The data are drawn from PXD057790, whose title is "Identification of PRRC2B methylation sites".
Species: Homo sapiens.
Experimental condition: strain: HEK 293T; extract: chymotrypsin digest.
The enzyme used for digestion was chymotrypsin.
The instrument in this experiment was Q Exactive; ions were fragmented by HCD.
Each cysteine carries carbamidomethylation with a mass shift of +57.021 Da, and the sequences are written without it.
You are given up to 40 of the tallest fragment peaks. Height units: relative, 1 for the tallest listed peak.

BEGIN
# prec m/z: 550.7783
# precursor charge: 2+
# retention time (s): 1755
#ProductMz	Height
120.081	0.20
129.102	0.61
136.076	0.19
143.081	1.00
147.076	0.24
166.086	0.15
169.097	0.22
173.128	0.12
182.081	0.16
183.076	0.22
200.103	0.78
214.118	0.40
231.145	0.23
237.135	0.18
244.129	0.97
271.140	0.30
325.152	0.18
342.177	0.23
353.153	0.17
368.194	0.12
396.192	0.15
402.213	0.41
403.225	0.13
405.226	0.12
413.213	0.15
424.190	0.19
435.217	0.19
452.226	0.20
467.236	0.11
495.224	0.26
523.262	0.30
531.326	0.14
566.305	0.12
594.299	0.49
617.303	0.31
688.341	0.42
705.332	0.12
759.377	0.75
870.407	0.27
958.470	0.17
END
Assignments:
- y1 +F, 166.086
- y3 +HV, 402.213
- y5 +SQ, 617.303
- y6 +A, 688.341
- y7 +A, 759.377
- y9 +AQ, 958.470
- b2 +AA, 143.081
- b3 +A, 214.118
- b4 +Q, 342.177
- b5 +A, 413.213
- y8-NH3, 870.407
- y8-H2O²⁺, 435.217
- b4-NH3, 325.152
- internal AQ, 200.103
- internal HV, 237.135
- internal AAQ, 271.140
- internal ASQH, 424.190
- internal SQHV, 452.226
- imm(F), 120.081
Putative peptide: AAAQAASQHVF [near certain]
Calculated mass: 1099.5411 Da; Error: +0.9 ppm; Share of listed intensity explained: 55%; Bond coverage: 7 of 10; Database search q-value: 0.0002; Source protein: Exosome complex component RRP46 (EXOSC5, Q9NQT4); Protein positions: 211-221; Neutral mass: 1099.542 Da; Residues the ladder does not order: S7-Q8, H9-V10